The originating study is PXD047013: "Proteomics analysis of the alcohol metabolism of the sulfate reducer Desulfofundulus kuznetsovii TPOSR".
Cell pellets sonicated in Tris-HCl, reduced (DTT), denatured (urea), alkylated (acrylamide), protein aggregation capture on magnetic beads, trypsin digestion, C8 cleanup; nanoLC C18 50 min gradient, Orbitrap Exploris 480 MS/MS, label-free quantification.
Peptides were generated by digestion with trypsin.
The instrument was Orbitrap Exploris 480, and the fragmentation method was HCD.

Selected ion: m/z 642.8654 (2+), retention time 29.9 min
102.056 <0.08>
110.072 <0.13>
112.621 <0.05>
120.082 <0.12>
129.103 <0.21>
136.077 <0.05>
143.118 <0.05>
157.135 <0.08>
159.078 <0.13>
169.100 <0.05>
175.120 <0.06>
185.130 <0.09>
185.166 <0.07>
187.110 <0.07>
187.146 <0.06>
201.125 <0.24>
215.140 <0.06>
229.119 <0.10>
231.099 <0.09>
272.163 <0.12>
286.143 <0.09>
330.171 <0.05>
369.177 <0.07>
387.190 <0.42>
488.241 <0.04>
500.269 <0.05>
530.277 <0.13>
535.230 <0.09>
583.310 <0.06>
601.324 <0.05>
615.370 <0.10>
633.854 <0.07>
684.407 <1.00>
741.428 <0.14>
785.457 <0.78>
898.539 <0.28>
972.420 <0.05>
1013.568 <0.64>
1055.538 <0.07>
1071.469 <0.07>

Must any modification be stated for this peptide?
No, none to report.

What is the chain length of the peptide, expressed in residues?
Length: 12 residues.

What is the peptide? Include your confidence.
TGIDITPAEVIR
P(correct): 0.99

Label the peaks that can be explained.
m/z 102.056: immonium E
m/z 159.078: b2
m/z 169.100: internal-PA
m/z 175.120: y1
m/z 187.146: internal-IT-CO
m/z 201.125: internal-ID-CO
m/z 215.140: internal-IT
m/z 229.119: internal-ID
m/z 272.163: b3
m/z 286.143: internal-GID
m/z 330.171: internal-DIT
m/z 369.177: b4-H2O
m/z 387.190: b4
m/z 500.269: b5
m/z 583.310: b6-H2O
m/z 601.324: b6
m/z 633.854: parent-H2O++
m/z 684.407: y6
m/z 785.457: y7
m/z 898.539: y8
m/z 1013.568: y9